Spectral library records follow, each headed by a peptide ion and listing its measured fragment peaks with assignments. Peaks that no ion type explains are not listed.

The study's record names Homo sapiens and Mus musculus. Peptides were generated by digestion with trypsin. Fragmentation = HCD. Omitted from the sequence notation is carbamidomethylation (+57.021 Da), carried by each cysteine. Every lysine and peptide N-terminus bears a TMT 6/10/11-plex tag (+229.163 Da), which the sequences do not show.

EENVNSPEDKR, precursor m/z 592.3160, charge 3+
> 175.118 [0.270] y1
> 230.170 [1.000] whole tag
> 266.691 [0.698] y2²⁺
> 331.216 [0.069] a1
> 359.213 [0.157] b1
> 437.251 [0.067] y5²⁺
> 460.258 [0.070] a2
> 480.767 [0.052] y6²⁺
> 488.253 [0.203] b2
> 515.349 [0.056] y2-NH3
> 532.377 [0.168] y2
> 574.307 [0.066] a3
> 602.295 [0.378] b3
> 673.369 [0.100] a4
> 701.361 [0.155] b4
> 800.906 [0.069] b10²⁺
> 815.414 [0.112] b5
> 856.464 [0.074] y5-NH3
> 902.436 [0.109] b6
Assignment confidence: very strong, 99%

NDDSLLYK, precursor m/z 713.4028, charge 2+
> 230.170 [1.000] whole tag
> 344.212 [0.137] b1
> 376.275 [0.531] y1
> 459.239 [0.219] b2
> 539.338 [0.319] y2
> 574.265 [0.428] b3
> 652.421 [0.191] y3
> 661.297 [0.203] b4
> 704.882 [0.185] parent-NH3²⁺
> 746.386 [0.126] a5
> 774.382 [0.275] b5
> 852.537 [0.234] y5
> 887.464 [0.279] b6
> 967.563 [0.117] y6
> 1050.529 [0.108] b7
Assignment confidence: very strong, 99%

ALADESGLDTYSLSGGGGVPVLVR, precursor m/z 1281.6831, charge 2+
> 158.092 [0.045] y1-NH3
> 169.133 [0.107] internal VP-CO
> 175.119 [0.430] y1
> 197.128 [0.178] internal VP
> 213.159 [0.051] internal VL
> 230.170 [0.868] whole tag
> 257.160 [0.066] y2-NH3
> 273.212 [0.436] a1
> 274.187 [0.067] y2
> 301.207 [0.964] b1
> 310.212 [0.229] internal PVL
> 370.244 [0.094] y3-NH3
> 386.296 [0.226] a2
> 387.274 [0.077] y3
> 409.280 [0.063] internal VPVL
> 414.291 [0.673] b2
> 457.334 [0.080] a3
> 485.328 [0.330] b3
> 566.365 [0.168] y5-NH3
> 583.392 [0.375] y5
> 600.355 [1.000] b4
> 701.403 [0.127] a5
> 729.396 [0.320] b5
> 739.482 [0.054] y7
> 788.432 [0.071] a6
> 796.503 [0.072] y8
> 816.428 [0.169] b6
> 853.523 [0.072] y9
> 873.449 [0.229] b7
> 910.544 [0.150] y10
> 958.539 [0.078] a8
> 986.532 [0.146] b8
> 997.576 [0.194] y11
> 1101.557 [0.351] b9
> 1110.659 [0.101] y12
> 1184.595 [0.053] b10-H2O
> 1197.693 [0.162] y13
> 1202.608 [0.069] b10
> 1203.606 [0.075] b10 isotope
> 1273.176 [0.188] parent-NH3²⁺
> 1360.752 [0.103] y14
> 1361.753 [0.113] y14 isotope
> 1365.663 [0.061] b11
> 1434.679 [0.047] b12-H2O
> 1435.691 [0.051] b12-H2O isotope
> 1444.787 [0.060] y15-NH3
> 1452.697 [0.052] b12
> 1461.799 [0.326] y15
> 1462.801 [0.515] y15 isotope
> 1576.825 [0.072] y16
> 1833.969 [0.069] y19
> 1945.996 [0.053] y20-NH3
> 1962.994 [0.055] y20
Assignment confidence: very strong, 99%

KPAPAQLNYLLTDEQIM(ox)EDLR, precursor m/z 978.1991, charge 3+
> 136.075 [0.099] imm Y
> 175.118 [0.196] y1
> 230.170 [0.833] whole tag
> 288.203 [0.701] y2
> 297.156 [0.093] internal PAQ
> 378.261 [0.178] b3²⁺
> 462.308 [0.113] b5²⁺
> 526.338 [0.718] b6²⁺
> 582.879 [0.322] b7²⁺
> 587.429 [0.454] b1
> 639.903 [1.000] b8²⁺
> 721.434 [0.337] b9²⁺
> 777.976 [0.114] b10²⁺
> 923.608 [0.149] b5
> 985.496 [0.132] y8-CH4SO
> 1051.669 [0.160] b6
> 1201.570 [0.258] y10-CH4SO
> 1314.651 [0.312] y11-CH4SO
Assignment confidence: very strong, 99%